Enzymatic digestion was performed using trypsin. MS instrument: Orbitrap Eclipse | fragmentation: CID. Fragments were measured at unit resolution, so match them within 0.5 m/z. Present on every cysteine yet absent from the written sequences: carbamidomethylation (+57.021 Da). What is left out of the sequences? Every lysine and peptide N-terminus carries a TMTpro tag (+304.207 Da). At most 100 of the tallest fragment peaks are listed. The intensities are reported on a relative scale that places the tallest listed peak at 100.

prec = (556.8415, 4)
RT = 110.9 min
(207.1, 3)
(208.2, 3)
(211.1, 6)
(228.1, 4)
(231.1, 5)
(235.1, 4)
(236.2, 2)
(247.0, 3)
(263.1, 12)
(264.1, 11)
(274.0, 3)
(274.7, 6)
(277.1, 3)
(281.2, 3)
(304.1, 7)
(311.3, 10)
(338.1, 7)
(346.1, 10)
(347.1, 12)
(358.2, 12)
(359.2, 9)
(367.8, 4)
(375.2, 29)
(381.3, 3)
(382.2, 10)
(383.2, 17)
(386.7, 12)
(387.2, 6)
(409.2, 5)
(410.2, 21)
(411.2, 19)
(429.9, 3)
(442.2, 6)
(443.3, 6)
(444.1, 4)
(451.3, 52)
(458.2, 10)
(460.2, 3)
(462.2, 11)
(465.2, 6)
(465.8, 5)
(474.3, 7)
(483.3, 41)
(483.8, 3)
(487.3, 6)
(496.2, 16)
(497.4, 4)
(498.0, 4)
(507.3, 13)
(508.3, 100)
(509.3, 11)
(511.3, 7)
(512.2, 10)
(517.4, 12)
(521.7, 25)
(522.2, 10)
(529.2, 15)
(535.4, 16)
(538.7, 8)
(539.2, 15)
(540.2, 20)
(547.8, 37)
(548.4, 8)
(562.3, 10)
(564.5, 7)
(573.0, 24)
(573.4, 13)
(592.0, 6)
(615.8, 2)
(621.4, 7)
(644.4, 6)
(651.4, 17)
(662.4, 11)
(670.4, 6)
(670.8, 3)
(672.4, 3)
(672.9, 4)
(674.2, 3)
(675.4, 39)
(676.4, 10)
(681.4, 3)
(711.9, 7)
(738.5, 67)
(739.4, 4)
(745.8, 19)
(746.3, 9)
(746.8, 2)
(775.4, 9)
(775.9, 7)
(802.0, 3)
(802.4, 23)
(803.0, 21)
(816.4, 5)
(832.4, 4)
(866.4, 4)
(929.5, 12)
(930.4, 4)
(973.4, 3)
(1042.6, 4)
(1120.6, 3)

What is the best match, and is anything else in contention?
TVGLPLFESLEILGK (high, 99%)

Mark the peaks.
  311.3 y3²⁺
  451.3 y1
  508.3 y2
  509.3 y2 isotope
  562.3 b3
  621.4 y3
  670.4 y9²⁺
  675.4 b4
  676.4 b4 isotope
  745.8 b11²⁺
  775.4 y11²⁺
  802.4 b12²⁺

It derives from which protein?
Glutamate--tRNA ligase (gltX, A0A291QH24), residues 462 to 476.